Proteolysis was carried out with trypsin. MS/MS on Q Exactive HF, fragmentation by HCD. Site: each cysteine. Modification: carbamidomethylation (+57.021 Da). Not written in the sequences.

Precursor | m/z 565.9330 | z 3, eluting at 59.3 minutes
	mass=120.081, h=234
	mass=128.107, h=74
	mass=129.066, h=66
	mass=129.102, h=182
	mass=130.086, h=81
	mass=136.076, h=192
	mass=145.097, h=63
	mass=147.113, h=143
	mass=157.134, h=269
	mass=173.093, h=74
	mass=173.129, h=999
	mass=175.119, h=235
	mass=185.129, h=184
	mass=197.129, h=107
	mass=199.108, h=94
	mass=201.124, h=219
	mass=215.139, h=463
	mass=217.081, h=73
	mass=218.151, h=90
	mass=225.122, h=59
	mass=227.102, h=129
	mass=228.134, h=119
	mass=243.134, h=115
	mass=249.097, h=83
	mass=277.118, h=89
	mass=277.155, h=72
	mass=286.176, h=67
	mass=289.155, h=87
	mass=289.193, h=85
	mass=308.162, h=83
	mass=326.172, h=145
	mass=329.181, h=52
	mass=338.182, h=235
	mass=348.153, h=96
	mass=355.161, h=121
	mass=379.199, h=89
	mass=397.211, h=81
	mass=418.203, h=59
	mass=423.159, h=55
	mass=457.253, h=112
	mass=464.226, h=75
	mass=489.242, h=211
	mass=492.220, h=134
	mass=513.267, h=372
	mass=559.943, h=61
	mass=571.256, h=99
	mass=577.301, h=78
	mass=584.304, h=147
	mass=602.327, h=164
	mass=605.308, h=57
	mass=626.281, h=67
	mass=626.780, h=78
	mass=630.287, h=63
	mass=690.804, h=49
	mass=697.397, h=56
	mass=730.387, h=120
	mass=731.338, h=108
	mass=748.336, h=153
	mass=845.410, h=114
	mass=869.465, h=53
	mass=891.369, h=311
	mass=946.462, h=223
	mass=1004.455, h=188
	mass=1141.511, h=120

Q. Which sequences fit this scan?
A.
  TVPEQHICTYEYR 99%

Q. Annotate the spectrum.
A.
136.076,imm Y
173.129,a2+
175.119,y1+
201.124,b2+
308.162,internal VPE-H2O
326.172,internal VPE
338.182,y2+
355.161,internal PEQ
492.220,internal PEQH
571.256,y8++
605.308,internal PEQHI
626.281,y9-H2O++
626.780,y9-NH3++
630.287,y4+
690.804,y10-H2O++
731.338,y5+
748.336,y11++
891.369,y6+
1004.455,y7+
1141.511,y8+

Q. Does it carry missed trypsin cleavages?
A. No missed sites.

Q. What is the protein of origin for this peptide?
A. Endoprotease bli-4 (bli-4, P51559, Caenorhabditis elegans), residues 491 to 503.

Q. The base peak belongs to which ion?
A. The peak at m/z 173.129 is assigned to a2+, which represents the first 2 residues (TV), charge 1+, minus CO.

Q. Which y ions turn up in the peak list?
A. y1, y2, y4, y5, y6, y7, y8 and y11.